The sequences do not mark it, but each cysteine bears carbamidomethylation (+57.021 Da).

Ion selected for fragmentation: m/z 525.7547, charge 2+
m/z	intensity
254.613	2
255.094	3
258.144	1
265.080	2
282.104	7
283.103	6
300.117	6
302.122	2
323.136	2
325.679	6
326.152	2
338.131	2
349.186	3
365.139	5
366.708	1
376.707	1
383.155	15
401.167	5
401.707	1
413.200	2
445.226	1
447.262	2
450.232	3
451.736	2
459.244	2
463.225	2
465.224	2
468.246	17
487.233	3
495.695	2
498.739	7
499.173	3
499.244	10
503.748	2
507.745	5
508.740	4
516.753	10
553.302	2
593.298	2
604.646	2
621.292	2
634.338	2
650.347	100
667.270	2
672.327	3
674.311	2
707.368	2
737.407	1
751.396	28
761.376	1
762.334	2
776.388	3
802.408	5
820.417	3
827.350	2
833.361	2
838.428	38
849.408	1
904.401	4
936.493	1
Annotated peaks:
650.347  y(6)
838.428  y(8)
751.396  y(7)
468.246  y(9)++
383.155  b(4)-H2O
516.753  precursor-H2O++
282.104  b(3)-H2O
325.679  y(6)++
300.117  b(3)
401.167  b(4)
904.401  b(9)
820.417  y(8)-H2O
762.334  b(7)
459.244  y(9)-H2O++
833.361  b(8)
553.302  y(5)
Suggested sequence: DPSTPTYAAK
Estimated probability: 99%
Mods: none
Molecular formula: C46H71N11O17
Mass error: -7.7 ppm
Share of listed intensity explained: 68%
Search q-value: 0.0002
Organism: Mycobacterium phage
Precursor neutral mass: 1049.495 Da
Order not fixed by the main ion series: T6-Y7

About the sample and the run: Organism(s): Mycobacterium phage Bxb1. Sample details: material: purified phage particles; extract: SDS lysate, S-trap tryptic digest. The proteins were cleaved with trypsin. Instrument: timsTOF Pro 2.